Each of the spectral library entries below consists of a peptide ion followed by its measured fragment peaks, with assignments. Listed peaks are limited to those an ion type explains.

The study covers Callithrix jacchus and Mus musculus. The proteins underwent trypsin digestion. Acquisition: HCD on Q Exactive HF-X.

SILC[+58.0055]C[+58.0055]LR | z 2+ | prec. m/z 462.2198
* 86.097,422 L/I immonium
* 173.128,1000 a2
* 175.119,80 y1
* 201.123,203 b2
* 271.177,15 y2-NH3
* 288.201,26 y2
* 449.218,53 y3
* 610.231,154 y4
* 723.316,262 y5
Estimated confidence: strong

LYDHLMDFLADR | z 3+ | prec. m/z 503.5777
* 104.053,44 M immonium
* 110.071,191 H immonium
* 120.081,1000 F immonium
* 136.076,289 Y immonium
* 158.093,52 y1-NH3
* 175.119,453 y1
* 249.160,81 a2
* 251.150,63 internal HL
* 253.093,126 internal DH
* 273.119,40 y2-NH3
* 290.146,54 y2
* 361.182,399 y3
* 366.176,57 internal DHL
* 416.159,93 internal YDH
* 474.266,197 y4
* 501.245,48 a4
* 529.243,88 b4
* 610.298,60 b10^2+
* 621.337,110 y5
* 642.322,53 b5
* 736.359,98 y6
* 867.404,100 y7
* 888.387,76 b7
* 980.481,56 y8
Estimated confidence: very strong

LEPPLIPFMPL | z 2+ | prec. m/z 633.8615
* 102.055,23 E immonium
* 104.053,76 M immonium
* 120.081,127 F immonium
* 195.113,10 internal PP
* 199.180,22 internal LI-CO
* 211.143,79 y2-H2O
* 215.139,45 a2
* 217.133,50 internal PF-CO
* 227.176,15 internal LI
* 229.154,1000 y2
* 243.133,45 b2
* 245.128,181 internal PF
* 308.196,131 internal PPL
* 324.229,48 internal PLI
* 340.188,13 b3
* 358.209,13 internal IPF
* 360.193,60 y3
* 376.167,90 internal PFM
* 419.228,16 b4-H2O
* 421.279,246 internal PPLI
* 489.249,17 y4-H2O
* 518.332,12 internal PPLIP
* 550.320,17 b5
* 604.313,36 y5
* 663.406,104 b6
* 665.395,64 internal PPLIPF
Estimated confidence: very strong